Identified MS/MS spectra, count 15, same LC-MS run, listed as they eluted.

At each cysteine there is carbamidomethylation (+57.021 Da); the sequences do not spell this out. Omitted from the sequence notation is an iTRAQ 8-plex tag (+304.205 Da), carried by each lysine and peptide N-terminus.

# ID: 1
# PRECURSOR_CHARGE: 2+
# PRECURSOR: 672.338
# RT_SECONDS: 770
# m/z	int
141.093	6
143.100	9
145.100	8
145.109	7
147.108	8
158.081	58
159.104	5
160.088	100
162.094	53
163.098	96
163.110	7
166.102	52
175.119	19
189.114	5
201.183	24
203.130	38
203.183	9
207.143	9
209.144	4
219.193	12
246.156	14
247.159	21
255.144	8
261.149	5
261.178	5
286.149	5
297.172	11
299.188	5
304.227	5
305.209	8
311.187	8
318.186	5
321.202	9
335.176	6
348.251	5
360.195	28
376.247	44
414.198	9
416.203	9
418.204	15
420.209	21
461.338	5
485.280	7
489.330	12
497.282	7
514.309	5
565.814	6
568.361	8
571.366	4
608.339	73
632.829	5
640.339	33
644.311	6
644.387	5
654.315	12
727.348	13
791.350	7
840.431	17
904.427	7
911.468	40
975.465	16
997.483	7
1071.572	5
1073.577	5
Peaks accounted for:
ion	m/z
y1 +R	175.119
b1 +A	376.247
b2 +L	489.330
y2-NH3	286.149
y6-CH4SO	644.311
y7-CH4SO	791.350
y8-CH4SO	904.427
a1	348.251
a2	461.338
precursor-CH4SO^2+	640.339
Matches:
  ALM[Oxidation]GSNM[Oxidation]QR, probability 90%
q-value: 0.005
Measured neutral mass: 1342.661 Da

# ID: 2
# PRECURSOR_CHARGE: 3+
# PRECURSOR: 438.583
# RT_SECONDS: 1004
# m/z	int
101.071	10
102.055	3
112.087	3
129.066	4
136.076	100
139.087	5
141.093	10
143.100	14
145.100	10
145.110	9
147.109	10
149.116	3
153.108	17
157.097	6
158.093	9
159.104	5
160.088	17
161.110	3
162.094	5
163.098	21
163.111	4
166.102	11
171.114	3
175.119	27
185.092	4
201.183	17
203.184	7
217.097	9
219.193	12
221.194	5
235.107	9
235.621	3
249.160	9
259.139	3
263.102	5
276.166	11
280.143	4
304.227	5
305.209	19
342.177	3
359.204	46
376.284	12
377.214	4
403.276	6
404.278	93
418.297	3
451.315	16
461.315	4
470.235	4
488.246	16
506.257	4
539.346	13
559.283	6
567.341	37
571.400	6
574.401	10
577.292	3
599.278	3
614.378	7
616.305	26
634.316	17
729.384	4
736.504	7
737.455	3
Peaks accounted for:
ion	m/z
y1 +R	175.119
y2 +T	276.166
y3 +T	377.214
y4 +E	506.257
y5 +A	577.292
y6 +G	634.316
b1 +V	404.278
b2 +Y	567.341
b4 +LG	737.455
y1-NH3	158.093
y2-NH3	259.139
y3-H2O	359.204
y4-H2O	488.246
y5-H2O	559.283
y5-H2O^2+	280.143
y6-H2O	616.305
y7-H2O	729.384
a1	376.284
a2	539.346
int(GA-CO)	101.071
int(GA)	129.066
int(LG)	171.114
immonium E	102.055
immonium R-NH3	112.087
immonium Y	136.076
Matches:
  VYLGAETTR, probability 99%
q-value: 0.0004
Measured neutral mass: 1312.727 Da

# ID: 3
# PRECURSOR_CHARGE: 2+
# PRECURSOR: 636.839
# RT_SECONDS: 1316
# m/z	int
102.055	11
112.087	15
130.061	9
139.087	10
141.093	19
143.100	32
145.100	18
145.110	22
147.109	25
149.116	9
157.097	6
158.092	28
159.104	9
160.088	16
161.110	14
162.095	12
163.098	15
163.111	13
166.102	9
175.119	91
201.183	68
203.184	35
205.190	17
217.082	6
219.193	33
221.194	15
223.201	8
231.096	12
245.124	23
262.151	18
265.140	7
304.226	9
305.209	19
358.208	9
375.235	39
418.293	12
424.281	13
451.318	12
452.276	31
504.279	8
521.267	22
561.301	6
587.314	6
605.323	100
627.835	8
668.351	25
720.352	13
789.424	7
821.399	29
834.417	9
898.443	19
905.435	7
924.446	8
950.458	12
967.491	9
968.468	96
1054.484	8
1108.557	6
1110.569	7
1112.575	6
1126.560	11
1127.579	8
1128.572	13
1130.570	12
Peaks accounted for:
ion	m/z
y1 +R	175.119
y2 +S	262.151
y3 +L	375.235
y4 +E	504.279
y5 +T	605.323
y6 +D	720.352
y7 +T	821.399
b1 +F	452.276
b3 +TD	668.351
b5 +TE	898.443
y1-NH3	158.092
y2-NH3	245.124
y3-NH3	358.208
y5-H2O	587.314
a1	424.281
precursor-H2O^2+	627.835
immonium E	102.055
immonium R-NH3	112.087
Matches:
  FTDTELSR, probability 99%
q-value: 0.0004
Measured neutral mass: 1271.663 Da

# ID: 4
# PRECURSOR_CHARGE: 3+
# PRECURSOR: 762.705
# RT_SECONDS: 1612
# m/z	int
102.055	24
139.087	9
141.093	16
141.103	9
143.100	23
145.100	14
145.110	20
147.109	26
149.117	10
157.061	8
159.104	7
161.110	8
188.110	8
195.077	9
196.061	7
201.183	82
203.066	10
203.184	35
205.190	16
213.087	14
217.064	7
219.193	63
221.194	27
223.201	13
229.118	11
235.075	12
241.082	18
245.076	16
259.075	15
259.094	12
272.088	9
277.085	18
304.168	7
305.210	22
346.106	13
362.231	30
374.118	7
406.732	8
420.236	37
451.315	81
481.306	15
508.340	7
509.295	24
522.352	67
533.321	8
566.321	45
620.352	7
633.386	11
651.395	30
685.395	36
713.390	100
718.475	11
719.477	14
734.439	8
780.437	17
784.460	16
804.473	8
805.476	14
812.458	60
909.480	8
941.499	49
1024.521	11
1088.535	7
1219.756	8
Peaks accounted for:
ion	m/z
y1 +K	451.315
y2 +A	522.352
y3 +E	651.395
y4 +E	780.437
y5 +E	909.480
b1 +G	362.231
b2 +F	509.295
b3 +G	566.321
b4 +F	713.390
b5 +V	812.458
b6 +E	941.499
b7 +M[Oxidation]	1088.535
y3-H2O	633.386
a2	481.306
a4	685.395
a5	784.460
int(SD)	203.066
int(M[Oxidation]S-H2O)	217.064
int(VE)	229.118
int(M[Oxidation]S)	235.075
int(DE)	245.076
int(EM[Oxidation]-H2O)	259.075
int(EM[Oxidation])	277.085
int(DEE)	374.118
immonium E	102.055
cleaved tag	305.210
Matches:
  GFGFVEM[Oxidation]SSDEEEAK, probability 99%
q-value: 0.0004
Measured neutral mass: 2285.093 Da

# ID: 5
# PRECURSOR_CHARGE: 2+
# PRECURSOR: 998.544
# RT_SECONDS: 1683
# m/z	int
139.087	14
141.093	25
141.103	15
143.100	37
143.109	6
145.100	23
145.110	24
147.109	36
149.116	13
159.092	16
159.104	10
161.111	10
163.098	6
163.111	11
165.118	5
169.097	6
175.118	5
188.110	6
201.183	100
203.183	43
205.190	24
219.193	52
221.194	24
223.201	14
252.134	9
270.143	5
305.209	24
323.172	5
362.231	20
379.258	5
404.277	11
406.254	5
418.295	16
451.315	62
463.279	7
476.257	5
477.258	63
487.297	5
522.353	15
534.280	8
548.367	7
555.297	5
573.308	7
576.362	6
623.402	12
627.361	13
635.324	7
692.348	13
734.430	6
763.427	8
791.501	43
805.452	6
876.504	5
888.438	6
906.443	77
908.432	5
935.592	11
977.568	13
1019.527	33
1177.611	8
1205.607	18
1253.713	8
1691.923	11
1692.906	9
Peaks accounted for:
ion	m/z
y1 +K	451.315
y2 +A	522.353
y3 +T	623.402
y6 +WPA	977.568
b1 +G	362.231
b2 +D	477.258
b3 +G	534.280
b4 +T	635.324
b5 +G	692.348
b7 +VD	906.443
b8 +I	1019.527
b9 +W	1205.607
b7-H2O	888.438
a9	1177.611
int(PAT-H2O)	252.134
int(PAT)	270.143
immonium W	159.092
cleaved tag	305.209
Matches:
  GDGTGVDIWPATAK, probability 99%
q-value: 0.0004
Measured neutral mass: 1995.073 Da

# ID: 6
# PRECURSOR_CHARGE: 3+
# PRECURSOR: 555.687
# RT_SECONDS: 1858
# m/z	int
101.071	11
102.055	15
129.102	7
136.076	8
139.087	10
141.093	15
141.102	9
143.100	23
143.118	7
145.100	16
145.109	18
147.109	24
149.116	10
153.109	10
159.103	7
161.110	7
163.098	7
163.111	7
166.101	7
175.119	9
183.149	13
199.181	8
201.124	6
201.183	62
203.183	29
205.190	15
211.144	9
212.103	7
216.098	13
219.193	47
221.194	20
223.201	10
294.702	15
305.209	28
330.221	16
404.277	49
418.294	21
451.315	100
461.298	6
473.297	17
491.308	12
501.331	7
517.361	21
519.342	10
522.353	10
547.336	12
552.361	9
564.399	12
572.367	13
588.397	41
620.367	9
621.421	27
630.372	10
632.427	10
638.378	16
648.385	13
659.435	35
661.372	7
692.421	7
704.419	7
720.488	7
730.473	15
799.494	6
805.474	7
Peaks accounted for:
ion	m/z
y1 +K	451.315
y2 +I	564.399
y3 +G	621.421
y4 +V	720.488
b1 +V	404.277
b2 +L	517.361
b3 +A	588.397
b4 +A	659.435
b5 +A	730.473
b6-H2O	799.494
immonium Q	101.071
cleaved tag	305.209
Matches:
  VLAAASQVGIK, probability 99%
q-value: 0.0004
Measured neutral mass: 1664.039 Da

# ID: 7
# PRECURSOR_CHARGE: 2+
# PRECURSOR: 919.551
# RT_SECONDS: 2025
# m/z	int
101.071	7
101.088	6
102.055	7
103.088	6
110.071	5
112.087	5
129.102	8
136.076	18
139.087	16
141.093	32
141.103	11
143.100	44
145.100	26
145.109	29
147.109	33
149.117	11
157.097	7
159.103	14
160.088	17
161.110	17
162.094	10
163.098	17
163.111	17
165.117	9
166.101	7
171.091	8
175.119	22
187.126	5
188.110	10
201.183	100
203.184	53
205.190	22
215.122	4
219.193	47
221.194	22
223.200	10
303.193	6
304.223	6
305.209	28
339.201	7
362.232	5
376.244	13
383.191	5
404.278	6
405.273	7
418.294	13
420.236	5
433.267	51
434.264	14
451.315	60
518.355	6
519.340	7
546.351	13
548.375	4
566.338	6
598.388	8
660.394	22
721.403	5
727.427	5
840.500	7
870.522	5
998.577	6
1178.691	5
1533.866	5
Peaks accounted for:
ion	m/z
y1 +K	451.315
y2 +F	598.388
y3 +E	727.427
y4 +L	840.500
y7 +PLQ	1178.691
b1 +Q	433.267
b2 +I	546.351
b3 +N	660.394
b5 +PL	870.522
b6 +Q	998.577
a1	405.273
a2	518.355
immonium Q	101.071
immonium E	102.055
cleaved tag	305.209
Matches:
  QINPLQLEFK, probability 99%
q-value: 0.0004
Measured neutral mass: 1837.087 Da

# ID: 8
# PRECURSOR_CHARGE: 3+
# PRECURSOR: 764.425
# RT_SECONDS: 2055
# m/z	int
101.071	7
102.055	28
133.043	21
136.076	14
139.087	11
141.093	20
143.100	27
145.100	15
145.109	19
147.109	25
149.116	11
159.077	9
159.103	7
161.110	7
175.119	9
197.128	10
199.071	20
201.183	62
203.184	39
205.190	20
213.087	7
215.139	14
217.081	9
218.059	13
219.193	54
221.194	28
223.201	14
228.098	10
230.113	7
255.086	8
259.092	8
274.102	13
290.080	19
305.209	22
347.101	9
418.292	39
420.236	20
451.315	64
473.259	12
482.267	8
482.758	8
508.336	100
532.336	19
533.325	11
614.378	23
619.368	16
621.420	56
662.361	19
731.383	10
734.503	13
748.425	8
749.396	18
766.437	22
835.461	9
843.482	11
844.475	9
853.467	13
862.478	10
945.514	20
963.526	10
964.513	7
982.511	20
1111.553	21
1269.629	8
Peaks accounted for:
ion	m/z
y1 +K	451.315
y2 +Y	614.378
y4 +TQ	843.482
b1 +D	420.236
b2 +L	533.325
b3 +E	662.361
b4 +S	749.396
b5 +L	862.478
b6 +T	963.526
b4-H2O	731.383
b5-H2O	844.475
b6-H2O	945.514
immonium Q	101.071
immonium E	102.055
immonium Y	136.076
cleaved tag	305.209
Matches:
  DLESLTLTGDVTQYK, probability 99%
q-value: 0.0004
Measured neutral mass: 2290.253 Da
Probably mixed in: LNSFSEETGCEILGK, charge 3, m/z 764.74; its peaks: y2 508.336, b2 532.336, b3 619.368, y3 621.420, y4 734.503, b4 766.437, b5 853.467, b6 982.511, b7 1111.553

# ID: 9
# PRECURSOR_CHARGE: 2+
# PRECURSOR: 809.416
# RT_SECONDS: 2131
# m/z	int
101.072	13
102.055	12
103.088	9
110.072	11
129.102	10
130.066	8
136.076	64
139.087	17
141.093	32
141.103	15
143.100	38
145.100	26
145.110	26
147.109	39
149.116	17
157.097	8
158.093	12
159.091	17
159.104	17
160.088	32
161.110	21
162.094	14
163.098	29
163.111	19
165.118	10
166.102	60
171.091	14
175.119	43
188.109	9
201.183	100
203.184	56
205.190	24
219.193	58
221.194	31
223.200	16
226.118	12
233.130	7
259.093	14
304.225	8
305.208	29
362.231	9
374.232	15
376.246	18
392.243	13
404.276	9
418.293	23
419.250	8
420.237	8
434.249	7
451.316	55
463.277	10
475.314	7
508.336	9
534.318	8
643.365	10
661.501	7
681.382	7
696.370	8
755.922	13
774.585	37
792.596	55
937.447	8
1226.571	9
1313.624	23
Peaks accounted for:
ion	m/z
y1 +R	175.119
y7	937.447
y10 +AAF	1226.571
b1 +S	392.243
b2 +A	463.277
b3 +A	534.318
b4 +F	681.382
y1-NH3	158.093
immonium E	102.055
immonium Y	136.076
immonium W	159.091
cleaved tag	305.208
Matches:
  SAAFWEVANYR, probability 90%
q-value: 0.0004
Measured neutral mass: 1616.817 Da

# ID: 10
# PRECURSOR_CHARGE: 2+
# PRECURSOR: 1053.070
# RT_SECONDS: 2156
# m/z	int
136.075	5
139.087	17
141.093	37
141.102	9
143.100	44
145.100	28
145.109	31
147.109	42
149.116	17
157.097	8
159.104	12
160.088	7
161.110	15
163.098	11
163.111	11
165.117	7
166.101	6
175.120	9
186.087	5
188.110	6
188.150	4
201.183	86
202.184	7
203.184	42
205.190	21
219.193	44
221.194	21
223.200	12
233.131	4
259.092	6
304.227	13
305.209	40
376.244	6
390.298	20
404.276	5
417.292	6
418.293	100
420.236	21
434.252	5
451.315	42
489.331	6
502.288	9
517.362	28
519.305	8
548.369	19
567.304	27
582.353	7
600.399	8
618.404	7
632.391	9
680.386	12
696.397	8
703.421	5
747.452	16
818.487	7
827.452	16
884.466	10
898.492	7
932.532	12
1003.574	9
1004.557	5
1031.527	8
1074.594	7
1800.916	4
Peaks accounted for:
ion	m/z
y1 +K	451.315
y2 +M	582.353
y3 +N	696.397
y5 +GM	884.466
y6 +F	1031.527
b1 +I	418.293
b2 +V	517.362
b3 +T	618.404
b4 +E	747.452
b5 +A	818.487
b6 +N	932.532
b7 +A	1003.574
b8 +A	1074.594
b3-H2O	600.399
a1	390.298
cleaved tag	305.209
Matches:
  IVTEANAAFGMNMK, probability 99%
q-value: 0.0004
Measured neutral mass: 2104.125 Da

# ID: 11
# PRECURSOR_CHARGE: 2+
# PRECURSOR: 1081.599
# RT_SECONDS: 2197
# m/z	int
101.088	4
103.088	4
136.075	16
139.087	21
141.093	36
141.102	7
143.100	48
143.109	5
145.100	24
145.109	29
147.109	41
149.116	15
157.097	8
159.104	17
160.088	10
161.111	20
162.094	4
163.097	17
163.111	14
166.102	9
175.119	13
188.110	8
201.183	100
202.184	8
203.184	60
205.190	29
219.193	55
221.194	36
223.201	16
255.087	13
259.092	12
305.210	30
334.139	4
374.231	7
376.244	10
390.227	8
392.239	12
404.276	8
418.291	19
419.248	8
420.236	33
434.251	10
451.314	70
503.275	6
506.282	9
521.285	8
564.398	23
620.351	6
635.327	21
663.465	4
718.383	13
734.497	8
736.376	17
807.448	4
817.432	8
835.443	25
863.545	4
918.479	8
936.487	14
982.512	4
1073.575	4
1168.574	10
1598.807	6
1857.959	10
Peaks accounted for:
ion	m/z
y1 +K	451.314
y2 +L	564.398
y3 +V	663.465
y4 +A	734.497
y5 +E	863.545
b1 +S	392.239
b2 +N	506.282
b3 +E	635.327
b4 +T	736.376
b5 +V	835.443
b6 +T	936.487
b12	1598.807
b5-H2O	817.432
b6-H2O	918.479
b8-H2O	1168.574
a5	807.448
immonium Y	136.075
cleaved tag	305.210
Matches:
  SNETVTYSLEAVLK, probability 90%
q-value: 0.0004
Measured neutral mass: 2161.183 Da

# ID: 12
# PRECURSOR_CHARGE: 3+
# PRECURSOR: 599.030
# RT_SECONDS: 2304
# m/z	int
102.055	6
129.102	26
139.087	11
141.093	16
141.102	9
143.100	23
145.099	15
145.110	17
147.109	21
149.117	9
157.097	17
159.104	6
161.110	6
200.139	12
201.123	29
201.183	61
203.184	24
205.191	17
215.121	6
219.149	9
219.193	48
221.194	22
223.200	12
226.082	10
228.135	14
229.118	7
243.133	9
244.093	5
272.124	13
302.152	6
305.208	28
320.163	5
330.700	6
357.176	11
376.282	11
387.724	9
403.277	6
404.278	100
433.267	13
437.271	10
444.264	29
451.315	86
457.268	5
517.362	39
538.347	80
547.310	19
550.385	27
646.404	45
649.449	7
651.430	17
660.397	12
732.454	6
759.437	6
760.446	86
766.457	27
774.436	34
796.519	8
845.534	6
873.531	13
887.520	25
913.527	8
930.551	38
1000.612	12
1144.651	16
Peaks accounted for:
ion	m/z
y1 +K	451.315
y2 +S	538.347
y3 +L	651.430
y4 +D	766.457
y5^2+ +V	433.267
b1 +V	404.278
b2 +L	517.362
b3 +E	646.404
b4 +N	760.446
b5 +L	873.531
b6 +G	930.551
b8 +VD	1144.651
b6-NH3	913.527
a1	376.282
a4	732.454
a5	845.534
int(GV-CO)	129.102
int(GV)	157.097
int(NL-CO)	200.139
int(LS)	201.123
int(EN-H2O)	226.082
int(NL)	228.135
int(DL)	229.118
int(LE)	243.133
int(EN)	244.093
int(GVD)	272.124
int(LEN)	357.176
immonium E	102.055
cleaved tag	305.208
Matches:
  VLENLGVDLSK, probability 99%
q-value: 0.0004
Measured neutral mass: 1794.068 Da

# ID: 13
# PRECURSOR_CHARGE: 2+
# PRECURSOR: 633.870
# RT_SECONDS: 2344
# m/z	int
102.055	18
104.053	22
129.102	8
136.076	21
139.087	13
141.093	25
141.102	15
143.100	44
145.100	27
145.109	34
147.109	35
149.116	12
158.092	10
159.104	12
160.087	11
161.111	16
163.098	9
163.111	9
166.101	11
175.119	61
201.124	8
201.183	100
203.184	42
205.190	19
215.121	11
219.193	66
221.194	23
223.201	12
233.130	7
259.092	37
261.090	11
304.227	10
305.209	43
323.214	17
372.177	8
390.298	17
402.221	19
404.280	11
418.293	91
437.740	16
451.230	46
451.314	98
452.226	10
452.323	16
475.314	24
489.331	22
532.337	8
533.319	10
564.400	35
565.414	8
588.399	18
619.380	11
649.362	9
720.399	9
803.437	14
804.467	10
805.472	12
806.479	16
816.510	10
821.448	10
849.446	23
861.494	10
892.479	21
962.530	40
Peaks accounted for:
ion	m/z
y1 +R	175.119
y3 +FE	451.230
y7	849.446
b1 +L	418.293
b2 +G	475.314
b3 +I	588.399
b5 +LD	816.510
y1-NH3	158.092
a1	390.298
immonium E	102.055
Matches:
  LGILDFER, probability 95%
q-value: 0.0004
Measured neutral mass: 1265.725 Da

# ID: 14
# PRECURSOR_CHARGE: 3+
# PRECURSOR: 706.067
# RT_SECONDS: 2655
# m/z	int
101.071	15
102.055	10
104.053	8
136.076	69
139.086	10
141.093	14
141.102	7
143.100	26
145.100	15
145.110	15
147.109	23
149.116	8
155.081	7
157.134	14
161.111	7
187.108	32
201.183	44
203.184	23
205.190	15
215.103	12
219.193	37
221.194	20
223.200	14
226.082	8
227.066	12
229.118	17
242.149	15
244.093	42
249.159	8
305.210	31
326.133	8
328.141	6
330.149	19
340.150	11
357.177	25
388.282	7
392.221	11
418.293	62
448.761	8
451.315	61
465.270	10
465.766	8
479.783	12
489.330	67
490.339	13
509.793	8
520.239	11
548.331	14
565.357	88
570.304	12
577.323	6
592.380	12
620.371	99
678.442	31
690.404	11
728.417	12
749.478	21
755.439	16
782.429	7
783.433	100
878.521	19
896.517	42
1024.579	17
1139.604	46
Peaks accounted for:
ion	m/z
y1 +K	451.315
y2 +N	565.357
y3 +I	678.442
y4 +A	749.478
y5 +E	878.521
b1 +L	418.293
b2 +A	489.330
b3 +M	620.371
b4 +Y	783.433
b5 +L	896.517
b6 +Q	1024.579
b7 +D	1139.604
y2-NH3	548.331
a3	592.380
a4	755.439
int(DV-CO)	187.108
int(DV)	215.103
int(VE)	229.118
int(LQ)	242.149
int(QD)	244.093
int(LQD)	357.177
int(YLQD)	520.239
immonium Q	101.071
immonium E	102.055
immonium M	104.053
immonium Y	136.076
cleaved tag	305.210
Matches:
  LAMYLQDVEAINK, probability 99%
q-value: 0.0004
Measured neutral mass: 2115.179 Da

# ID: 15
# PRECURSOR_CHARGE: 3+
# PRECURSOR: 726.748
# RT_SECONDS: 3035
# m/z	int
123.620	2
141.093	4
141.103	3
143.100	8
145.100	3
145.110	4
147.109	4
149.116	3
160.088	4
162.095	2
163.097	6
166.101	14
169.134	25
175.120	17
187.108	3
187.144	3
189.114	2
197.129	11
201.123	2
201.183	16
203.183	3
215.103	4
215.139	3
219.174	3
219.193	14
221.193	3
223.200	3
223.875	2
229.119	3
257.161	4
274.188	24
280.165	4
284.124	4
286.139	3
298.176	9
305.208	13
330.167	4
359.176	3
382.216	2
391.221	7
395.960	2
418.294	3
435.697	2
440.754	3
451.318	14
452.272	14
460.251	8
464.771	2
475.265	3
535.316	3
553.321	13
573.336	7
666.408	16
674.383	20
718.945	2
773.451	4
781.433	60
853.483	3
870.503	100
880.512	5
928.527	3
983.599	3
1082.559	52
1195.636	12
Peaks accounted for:
ion	m/z
y1 +R	175.120
y2 +V	274.188
y4 +GE	460.251
y5 +L	573.336
y6 +T	674.383
y7 +V	773.451
y8 +P	870.503
y9 +I	983.599
b1 +F	452.272
b2 +T	553.321
b3 +I	666.408
b4 +D	781.433
b5 +V	880.512
b7 +SD	1082.559
b8 +L	1195.636
y2-NH3	257.161
y8-NH3	853.483
b2-H2O	535.316
int(PV-CO)	169.134
int(VS)	187.108
int(TI-CO)	187.144
int(PV)	197.129
int(VT)	201.123
int(DV)	215.103
int(TI)	215.139
int(ID)	229.119
int(PVT-H2O)	280.165
int(GEV)	286.139
int(PVT)	298.176
int(TID)	330.167
Matches:
  FTIDVSDLIPVTLGEVR, probability 99%
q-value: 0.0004
Measured neutral mass: 2177.222 Da

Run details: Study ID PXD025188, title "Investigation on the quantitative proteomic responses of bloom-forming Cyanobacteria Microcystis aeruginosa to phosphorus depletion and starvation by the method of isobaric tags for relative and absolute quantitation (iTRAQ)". The sample analysed here came from Microcystis aeruginosa. The sample: strain: FACHB-905; material: cells; medium: BG-11 with varied phosphorus; time: 7 days; mixed conditions: phosphorus 5.4 mg/L (2 replicates), 0.054 mg/L (3 replicates), 0 mg/L (3 replicates); fraction: SCX fraction 5. The sample was digested using trypsin. Instrument: Q Exactive HF; fragmentation: HCD.